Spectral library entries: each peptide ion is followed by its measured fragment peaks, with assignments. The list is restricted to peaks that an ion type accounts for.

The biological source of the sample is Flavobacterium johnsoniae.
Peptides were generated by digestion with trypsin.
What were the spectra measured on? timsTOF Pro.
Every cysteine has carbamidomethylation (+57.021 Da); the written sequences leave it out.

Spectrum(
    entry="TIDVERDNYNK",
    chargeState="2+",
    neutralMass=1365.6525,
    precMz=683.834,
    peakList={215.138: (16, "b2"), 244.132: (28, "y2-NH3"), 261.157: (22, "y2"), 330.168: (18, "b3"), 424.217: (32, "y3"), 429.232: (21, "b4"), 538.267: (65, "y4"), 576.770: (23, "y9++"), 675.319: (91, "prec-NH3++"), 714.385: (30, "b6"), 809.398: (17, "y6"), 829.400: (57, "b7"), 938.422: (30, "y7"), 943.447: (21, "b8"), 1020.487: (24, "y8-NH3"), 1106.521: (56, "b9"), 1135.498: (54, "y9-NH3"), 1152.529: (100, "y9")}
)
Certainty: 0.99

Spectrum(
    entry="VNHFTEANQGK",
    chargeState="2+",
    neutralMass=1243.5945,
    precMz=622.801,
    peakList={323.182: (3, "a3"), 332.188: (2, "y3"), 333.170: (3, "b3-H2O"), 351.171: (12, "b3"), 446.233: (3, "y4"), 498.246: (5, "b4"), 500.242: (3, "y5-NH3"), 516.251: (12, "y9++"), 581.289: (2, "b5-H2O"), 747.365: (25, "y7"), 799.375: (3, "b7"), 894.437: (22, "y8"), 896.394: (2, "b8-NH3"), 1031.491: (4, "y9"), 1145.533: (15, "y10"), 1244.599: (100, "prec")}
)
Certainty: 0.99

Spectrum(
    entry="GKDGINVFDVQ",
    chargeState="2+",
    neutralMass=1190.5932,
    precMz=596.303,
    peakList={358.172: (43, "b4"), 471.254: (32, "b5"), 490.234: (22, "y4-H2O"), 508.232: (24, "y4"), 514.254: (19, "b10-H2O++"), 684.379: (22, "b7"), 814.406: (56, "b8-NH3"), 929.419: (19, "b9-NH3"), 946.472: (61, "b9"), 1045.525: (100, "b10")}
)
Certainty: 0.95